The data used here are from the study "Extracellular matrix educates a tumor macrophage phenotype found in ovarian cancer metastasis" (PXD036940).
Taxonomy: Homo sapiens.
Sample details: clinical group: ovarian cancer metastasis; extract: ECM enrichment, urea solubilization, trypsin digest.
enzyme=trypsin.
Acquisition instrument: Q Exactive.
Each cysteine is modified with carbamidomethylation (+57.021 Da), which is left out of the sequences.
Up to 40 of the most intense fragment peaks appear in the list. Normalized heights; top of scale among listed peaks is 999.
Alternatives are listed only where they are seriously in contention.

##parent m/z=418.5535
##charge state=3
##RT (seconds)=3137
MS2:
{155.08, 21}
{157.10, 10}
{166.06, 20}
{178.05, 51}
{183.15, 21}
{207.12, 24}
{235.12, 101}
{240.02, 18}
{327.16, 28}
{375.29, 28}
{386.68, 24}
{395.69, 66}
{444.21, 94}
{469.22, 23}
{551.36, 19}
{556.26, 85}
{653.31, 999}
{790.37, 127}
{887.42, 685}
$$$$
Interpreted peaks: int. GP 155.08, b2+ 157.10, int. PH-CO 207.12, int. PH 235.12, y5++ 327.16, y6-H2O++ 386.68, y6++ 395.69, y7++ 444.21, y3+ 469.22, y4+ 556.26, y5+ 653.31, y6+ 790.37, y7+ 887.42
Best match: VGPLPHPSYMR
Match probability: 0.99
Could also be: none in contention
Mods: none; Elemental formula: C57H88N16O14S; Theoretical neutral mass: 1252.6387 Da; Precursor error: +0.0 ppm; Explained intensity: 94%; Bond coverage: 6 of 10; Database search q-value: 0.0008; Neutral mass: 1252.639 Da; Order taken from the database: V1-G2, P3-L4, Y9-R11